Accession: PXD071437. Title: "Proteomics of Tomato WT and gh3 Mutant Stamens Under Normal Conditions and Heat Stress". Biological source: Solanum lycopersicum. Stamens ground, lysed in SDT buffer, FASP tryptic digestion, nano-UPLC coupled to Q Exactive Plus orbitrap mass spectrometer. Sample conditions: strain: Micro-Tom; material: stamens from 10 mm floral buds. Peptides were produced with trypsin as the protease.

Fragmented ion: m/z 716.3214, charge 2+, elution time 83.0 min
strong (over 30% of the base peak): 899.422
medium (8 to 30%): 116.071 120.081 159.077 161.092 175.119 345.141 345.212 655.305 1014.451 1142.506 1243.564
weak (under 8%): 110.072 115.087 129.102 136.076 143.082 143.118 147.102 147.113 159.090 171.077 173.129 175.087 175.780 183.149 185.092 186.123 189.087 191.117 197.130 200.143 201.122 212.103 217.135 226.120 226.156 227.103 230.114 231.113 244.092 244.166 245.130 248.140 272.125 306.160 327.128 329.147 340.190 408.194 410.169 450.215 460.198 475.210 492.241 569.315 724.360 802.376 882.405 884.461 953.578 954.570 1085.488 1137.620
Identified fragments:
175.12 y1+
306.16 y2+
492.24 y3+
655.31 y4+
802.38 y5+
899.42 y6+
450.22 y6++
1014.45 y7+
1085.49 y8+
1142.51 y9+
1243.56 y10+
189.09 b2+
475.21 y3-NH3+
882.41 y6-NH3+
171.08 b2-H2O+
272.13 b3-H2O+
329.15 b4-H2O+
161.09 a2+
159.08 int. TG
212.10 int. TGA-H2O
217.14 int. PF-CO
230.11 int. TGA
244.09 int. GAD
245.13 int. PF
345.14 int. TGAD
408.19 int. PFY
120.08 immonium F
136.08 immonium Y
159.09 immonium W
Ranked matches:
1. STTGADPFYWMR (confidence 0.99)
PTMs: none
Chemical formula: C65H90N16O19S
Calculated monoisotopic mass: 1430.6289 Da
Precursor mass error: -0.4 ppm
Cleavages seen: 10 of 11
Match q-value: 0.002
Observed mass: 1430.628 Da
Order taken from the database: S1-T2